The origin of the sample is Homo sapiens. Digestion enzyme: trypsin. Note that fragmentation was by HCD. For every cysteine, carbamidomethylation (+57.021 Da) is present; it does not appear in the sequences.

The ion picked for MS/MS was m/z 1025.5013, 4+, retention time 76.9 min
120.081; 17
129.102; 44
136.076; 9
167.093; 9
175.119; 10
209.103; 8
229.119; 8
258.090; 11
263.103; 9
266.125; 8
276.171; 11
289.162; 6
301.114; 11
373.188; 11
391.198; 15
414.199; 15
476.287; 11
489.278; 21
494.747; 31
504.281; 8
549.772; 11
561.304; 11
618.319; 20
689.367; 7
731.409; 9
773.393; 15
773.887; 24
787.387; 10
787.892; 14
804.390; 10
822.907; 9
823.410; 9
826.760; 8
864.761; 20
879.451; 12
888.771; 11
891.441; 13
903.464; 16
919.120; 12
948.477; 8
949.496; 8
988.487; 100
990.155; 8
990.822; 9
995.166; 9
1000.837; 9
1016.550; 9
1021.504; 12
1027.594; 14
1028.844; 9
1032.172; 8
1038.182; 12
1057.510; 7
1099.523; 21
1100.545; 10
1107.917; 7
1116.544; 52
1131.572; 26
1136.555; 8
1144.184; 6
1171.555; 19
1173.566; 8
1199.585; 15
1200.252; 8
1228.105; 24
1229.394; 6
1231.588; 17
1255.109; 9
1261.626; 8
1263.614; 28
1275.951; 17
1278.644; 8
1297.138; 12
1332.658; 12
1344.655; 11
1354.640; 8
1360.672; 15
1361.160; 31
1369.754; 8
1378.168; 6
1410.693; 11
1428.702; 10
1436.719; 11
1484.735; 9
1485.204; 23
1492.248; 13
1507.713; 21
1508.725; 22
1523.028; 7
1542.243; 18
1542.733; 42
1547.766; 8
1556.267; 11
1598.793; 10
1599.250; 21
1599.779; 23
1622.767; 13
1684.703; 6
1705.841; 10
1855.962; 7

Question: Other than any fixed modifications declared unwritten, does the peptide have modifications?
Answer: None to report.

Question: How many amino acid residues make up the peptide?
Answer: Residue count: 35.

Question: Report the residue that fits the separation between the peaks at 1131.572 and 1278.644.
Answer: The peaks are 147.072 apart, matching phenylalanine (F) with residue mass 147.068.

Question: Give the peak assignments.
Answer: 988.487 (y_8); 1116.544 (y_9); 1542.733 (y_26^2+ M+1); 494.747 (y_8^2+); 1263.614 (y_21^2+); 1131.572 (b_10); 1228.105 (y_20^2+); 1508.725 (y_12 M+1); 1507.713 (y_12); 1099.523 (y_9-NH3); 489.278 (y_4); 864.761 (b_23^3+); 618.319 (y_5); 1171.555 (y_19^2+); 1542.243 (y_26^2+); 1231.588 (y_10); 120.081 (imm(F)); 903.464 (b_8); 1360.672 (y_23^2+); 414.199 (internal DLGQ); 391.198 (b_3); 787.892 (b_14^2+ M+1); 891.441 (y_7); 1622.767 (y_13); 1492.248 (b_26^2+); 879.451 (b_16^2+); 919.120 (b_24^3+); 549.772 (y_9-H2O^2+); 301.114 (internal GQD); 258.090 (internal PC); 561.304 (b_5); 1436.719 (b_13); 1344.655 (y_11); 373.188 (b_3-H2O); 276.171 (b_2); 476.287 (a_4); 1556.267 (b_27^2+); 1598.793 (y_27^2+); 1705.841 (y_29^2+); 787.387 (b_14^2+); 175.119 (y_1); 804.390 (b_7); 1484.735 (y_25^2+); 823.410 (b_15^2+ M+1); 1016.550 (b_9); 1255.109 (y_21-NH3^2+); 136.076 (imm(Y)); 263.103 (internal FD); 822.907 (b_15^2+); 995.166 (b_26^3+); 731.409 (y_6); 229.119 (internal DL); 1278.644 (b_11); 209.103 (internal HA); 1547.766 (b_27-NH3^2+); 266.125 (internal GHA); 990.155 (y_25^3+); 1261.626 (b_11-NH3); 504.281 (b_4); 689.367 (b_6); 1378.168 (b_24^2+); 289.162 (y_2)

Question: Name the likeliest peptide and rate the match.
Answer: KFDLGQDVIDFTGHALALYRTDDYLDQPCLETVNR (high, 99%)

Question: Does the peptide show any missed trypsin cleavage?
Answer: Yes; the enzyme missed 2, after K1 and R20.